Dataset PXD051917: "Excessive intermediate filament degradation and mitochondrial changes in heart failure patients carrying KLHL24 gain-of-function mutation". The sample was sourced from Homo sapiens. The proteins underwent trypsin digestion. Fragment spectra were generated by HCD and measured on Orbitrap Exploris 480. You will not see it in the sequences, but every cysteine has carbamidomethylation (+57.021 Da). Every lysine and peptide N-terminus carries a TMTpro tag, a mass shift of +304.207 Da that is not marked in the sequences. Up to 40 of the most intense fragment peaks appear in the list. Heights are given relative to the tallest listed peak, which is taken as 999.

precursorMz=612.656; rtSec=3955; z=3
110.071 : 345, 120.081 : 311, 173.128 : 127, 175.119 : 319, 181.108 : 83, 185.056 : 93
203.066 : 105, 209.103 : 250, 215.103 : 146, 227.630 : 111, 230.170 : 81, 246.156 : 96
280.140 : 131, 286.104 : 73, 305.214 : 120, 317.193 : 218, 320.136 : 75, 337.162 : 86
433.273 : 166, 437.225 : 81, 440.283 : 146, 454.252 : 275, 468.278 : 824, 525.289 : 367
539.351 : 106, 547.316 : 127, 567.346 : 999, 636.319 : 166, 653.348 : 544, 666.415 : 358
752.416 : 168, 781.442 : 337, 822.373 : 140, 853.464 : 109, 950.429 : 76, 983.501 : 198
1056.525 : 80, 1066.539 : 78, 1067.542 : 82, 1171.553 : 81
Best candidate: YVVDSDTVQAHAAR - confident
Calculated monoisotopic mass: 1834.9498 Da; Bonds covered: 12 of 13; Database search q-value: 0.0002; Organism: Homo sapiens; Observed mass: 1834.946 Da; Residues the ladder does not order: S5-D6
Fragment matches:
- y1, 175.119
- y2, 246.156
- y3, 317.193
- y4, 454.252
- y4 2+, 227.630
- y5, 525.289
- y6, 653.348
- y7, 752.416
- y8, 853.464
- b1, 468.278
- b2, 567.346
- b3, 666.415
- b4, 781.442
- b6, 983.501
- y4-NH3, 437.225
- y6-NH3, 636.319
- b7-H2O, 1066.539
- a1, 440.283
- a2, 539.351
- AH-CO internal, 181.108
- DS-H2O internal, 185.056
- DS internal, 203.066
- AH internal, 209.103
- VD internal, 215.103
- AHA internal, 280.140
- QAH internal, 337.162
- immonium H, 110.071
- tag ion, 305.214
- b7-H2O iso1, 1067.542